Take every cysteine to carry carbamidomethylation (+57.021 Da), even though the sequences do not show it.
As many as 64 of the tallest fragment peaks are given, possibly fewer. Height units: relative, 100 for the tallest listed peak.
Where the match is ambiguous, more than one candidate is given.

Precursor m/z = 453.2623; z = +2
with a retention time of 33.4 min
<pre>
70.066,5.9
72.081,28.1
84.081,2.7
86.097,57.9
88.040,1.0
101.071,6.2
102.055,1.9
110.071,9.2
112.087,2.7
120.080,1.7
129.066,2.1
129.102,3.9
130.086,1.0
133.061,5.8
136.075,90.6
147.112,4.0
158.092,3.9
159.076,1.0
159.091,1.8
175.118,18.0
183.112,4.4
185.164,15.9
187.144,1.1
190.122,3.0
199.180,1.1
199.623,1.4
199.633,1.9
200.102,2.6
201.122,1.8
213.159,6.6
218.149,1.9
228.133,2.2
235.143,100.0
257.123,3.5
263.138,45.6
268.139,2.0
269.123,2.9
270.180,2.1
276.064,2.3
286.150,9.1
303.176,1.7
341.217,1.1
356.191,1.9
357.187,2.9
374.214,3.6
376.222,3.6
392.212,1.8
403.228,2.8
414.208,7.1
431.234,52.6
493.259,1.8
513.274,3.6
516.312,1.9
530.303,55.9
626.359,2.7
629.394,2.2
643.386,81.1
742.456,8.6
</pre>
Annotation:
175.118  y1
303.176  y2
374.214  y3
431.234  y4
530.303  y5
643.386  y6
742.456  y7
263.138  b2
376.222  b3
158.092  y1-NH3
286.150  y2-NH3
357.187  y3-NH3
414.208  y4-NH3
513.274  y5-NH3
626.359  y6-NH3
235.143  a2
129.066  internal-GA
185.164  internal-VI-CO
200.102  internal-AQ
213.159  internal-VI
228.133  internal-VGA
257.123  internal-GAQ
270.180  internal-IVG
341.217  internal-IVGA
356.191  internal-VGAQ
72.081  immonium V
86.097  immonium L/I
101.071  immonium Q
112.087  immonium R-NH3
136.075  immonium Y
Likeliest peptide: YVIVGAQR (0.99)
Modifications: none | Mass error: -3.3 ppm | Explained intensity: 89% | Cleavages seen: 7 of 7 | Protein match: Transferrin receptor protein 1 (TFRC, A0AAA9U1C1) | Position in protein: 448-455 | Organism: Bos taurus | Order not fixed by the main ion series: none

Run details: The sample material stems from Bos taurus. Experimental condition: strain: TBL20 (BL20 infected with Theileria annulata Hissar); material: extracellular vesicles from culture supernatant; treatment: Theileria annulata infection; time: 12 hours conditioning; medium: RPMI with 20% EV-depleted fetal calf serum; extract: ultracentrifugation EV pellet, tryptic digest. Enzymatic digestion was performed using trypsin. The spectra were recorded on Q Exactive.